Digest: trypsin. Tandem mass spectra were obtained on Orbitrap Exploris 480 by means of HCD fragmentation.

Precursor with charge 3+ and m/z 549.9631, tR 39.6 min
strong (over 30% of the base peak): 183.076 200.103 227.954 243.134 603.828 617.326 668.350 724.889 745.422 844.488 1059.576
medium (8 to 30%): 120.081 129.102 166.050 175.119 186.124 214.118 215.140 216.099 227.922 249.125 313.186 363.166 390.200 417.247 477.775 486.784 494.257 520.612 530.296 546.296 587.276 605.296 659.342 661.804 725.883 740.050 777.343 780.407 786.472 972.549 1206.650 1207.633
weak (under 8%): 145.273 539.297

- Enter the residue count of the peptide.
  14 amino acid residues.

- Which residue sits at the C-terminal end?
  Arginine, symbol R.

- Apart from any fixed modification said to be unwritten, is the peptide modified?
  No, there is none to report.

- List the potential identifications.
  AQLEFSQVKAEIER (prob. 99%)

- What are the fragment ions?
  [(175.119, "y1"), (417.247, "y3"), (546.296, "y4"), (617.326, "y5"), (745.422, "y6"), (844.488, "y7"), (972.549, "y8"), (486.784, "y8^2+"), (1059.576, "y9"), (530.296, "y9^2+"), (1206.650, "y10"), (603.828, "y10^2+"), (668.350, "y11^2+"), (724.889, "y12^2+"), (200.103, "b2"), (313.186, "b3"), (477.775, "y8-18^2+"), (659.342, "y11-18^2+"), (780.407, "y13-17^2+"), (183.076, "b2-17"), (215.140, "LE-28 internal"), (216.099, "SQ internal"), (243.134, "LE internal"), (363.166, "FSQ internal"), (120.081, "imm F")]